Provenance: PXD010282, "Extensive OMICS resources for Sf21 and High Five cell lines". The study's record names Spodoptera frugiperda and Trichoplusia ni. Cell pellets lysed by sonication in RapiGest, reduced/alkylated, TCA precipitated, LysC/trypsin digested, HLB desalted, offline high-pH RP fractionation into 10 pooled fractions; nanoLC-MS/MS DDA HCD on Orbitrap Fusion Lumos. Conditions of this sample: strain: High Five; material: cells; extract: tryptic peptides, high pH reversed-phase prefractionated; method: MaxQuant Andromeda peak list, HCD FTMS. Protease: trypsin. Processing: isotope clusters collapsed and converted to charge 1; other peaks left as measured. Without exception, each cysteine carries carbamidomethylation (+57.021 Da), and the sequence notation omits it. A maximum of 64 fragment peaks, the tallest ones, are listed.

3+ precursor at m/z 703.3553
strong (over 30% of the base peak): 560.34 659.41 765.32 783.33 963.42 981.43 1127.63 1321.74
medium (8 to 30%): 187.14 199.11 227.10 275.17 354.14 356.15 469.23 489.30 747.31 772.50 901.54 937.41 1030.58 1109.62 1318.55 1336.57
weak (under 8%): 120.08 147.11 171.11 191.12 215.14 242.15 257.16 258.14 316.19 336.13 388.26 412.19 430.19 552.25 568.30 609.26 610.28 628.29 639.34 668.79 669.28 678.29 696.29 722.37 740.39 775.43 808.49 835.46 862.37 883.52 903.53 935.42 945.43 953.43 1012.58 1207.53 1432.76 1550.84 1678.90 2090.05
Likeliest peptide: TDHPTGSSPTPEEIVATLQK 99%
Modifications: none; Chemical formula: C90H146N24O34; Precursor error: +0.4 ppm; Intensity explained: 83%; Cleavages seen: 15 of 19; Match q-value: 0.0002; Residues the ladder does not order: T1-H3, P4-T5, P9-T10
Labelled peaks: [(147.11, "y1"), (171.11, "int VA"), (187.14, "int TL-28"), (199.11, "int PT"), (215.14, "int TL"), (227.10, "int PE"), (242.15, "int LQ"), (257.16, "y2-18"), (258.14, "y2-17"), (275.17, "y2"), (336.13, "b3-18"), (354.14, "b3"), (356.15, "int PEE"), (388.26, "y3"), (430.19, "int PTGSS"), (469.23, "int PEEI"), (489.30, "y4"), (552.25, "b5"), (560.34, "y5"), (568.30, "int PEEIV"), (609.26, "b6"), (639.34, "int PEEIVA"), (659.41, "y6"), (668.79, "b13^2"), (678.29, "b7-18"), (696.29, "b7"), (765.32, "b8-18"), (772.50, "y7"), (783.33, "b8"), (862.37, "b9-18"), (883.52, "y8-18"), (901.54, "y8"), (953.43, "a10"), (963.42, "b10-18"), (981.43, "b10"), (1012.58, "y9-18"), (1030.58, "y9"), (1109.62, "y10-18"), (1127.63, "y10"), (1207.53, "b12"), (1318.55, "b13-18"), (1336.57, "b13")]